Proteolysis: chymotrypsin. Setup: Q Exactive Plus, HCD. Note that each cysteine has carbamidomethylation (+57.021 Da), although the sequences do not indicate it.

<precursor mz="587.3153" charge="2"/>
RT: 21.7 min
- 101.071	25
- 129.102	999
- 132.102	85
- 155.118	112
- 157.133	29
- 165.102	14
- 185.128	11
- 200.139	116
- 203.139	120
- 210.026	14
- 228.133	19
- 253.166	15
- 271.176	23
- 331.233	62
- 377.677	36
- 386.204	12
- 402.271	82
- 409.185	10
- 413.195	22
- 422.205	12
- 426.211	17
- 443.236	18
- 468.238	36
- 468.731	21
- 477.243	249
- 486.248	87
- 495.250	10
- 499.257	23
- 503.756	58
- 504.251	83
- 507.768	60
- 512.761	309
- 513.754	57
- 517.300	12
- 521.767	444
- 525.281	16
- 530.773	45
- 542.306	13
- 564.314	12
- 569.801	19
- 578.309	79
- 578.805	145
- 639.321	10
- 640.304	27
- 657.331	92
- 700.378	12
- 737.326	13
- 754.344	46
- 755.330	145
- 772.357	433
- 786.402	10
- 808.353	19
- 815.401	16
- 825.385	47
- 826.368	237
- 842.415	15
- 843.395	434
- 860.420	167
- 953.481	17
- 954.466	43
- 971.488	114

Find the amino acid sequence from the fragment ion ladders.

With a charge of 2+, the precursor at m/z 587.3153 amounts to 1172.616 Da as a neutral molecule.

y-ion ladder, read starting at the C-terminus, from H2O plus a proton (19.018):
y1 132.102: +113.084 = L/I
y2 203.139: +71.037 = A
y3 331.233: +128.094 = K
y4 402.271: +71.038 = A
y5 517.300: +115.029 = D
MH+ minus the last y ion: 656.32 = a gap, left open

b series (read from the N-terminus; start 1.007, a proton):
b 443.236: +442.229 = a gap, left open
b 542.306: +99.070 = V
b 657.331: +115.025 = D
b 772.357: +115.026 = D
b 843.395: +71.038 = A
b 971.488: +128.093 = K
From the final b ion to the whole peptide (MH+ minus water): 184.12 = a mass that would fit A + L/I

From these steps alone: <gap 442.229>VDDAKAL. Leu and Ile weigh the same, so both are written L.

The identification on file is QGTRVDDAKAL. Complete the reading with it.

442.229 = QGTR (calculated 442.229)
Peptide mass: 1172.615 Da (calculated).

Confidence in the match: 99%
Annotated peaks: 101.071: a1; 132.102: y1; 185.128: y2-H2O; 200.139: int(AK); 203.139: y2; 271.176: int(AKA); 331.233: y3; 377.677: b7-H2O(2+); 386.204: int(DAKA); 402.271: y4; 413.195: b8-H2O(2+); 422.205: b8(2+); 426.211: b4-NH3; 443.236: b4; 477.243: b9-H2O(2+); 486.248: b9(2+); 512.761: b10-H2O(2+); 517.300: y5; 521.767: b10(2+); 525.281: b5-NH3; 542.306: b5; 578.309: precursor-H2O(2+); 578.805: precursor-NH3(2+); 639.321: b6-H2O; 640.304: b6-NH3; 657.331: b6; 754.344: b7-H2O; 755.330: b7-NH3; 772.357: b7; 815.401: a8; 825.385: b8-H2O; 826.368: b8-NH3; 843.395: b8; 953.481: b9-H2O; 954.466: b9-NH3; 971.488: b9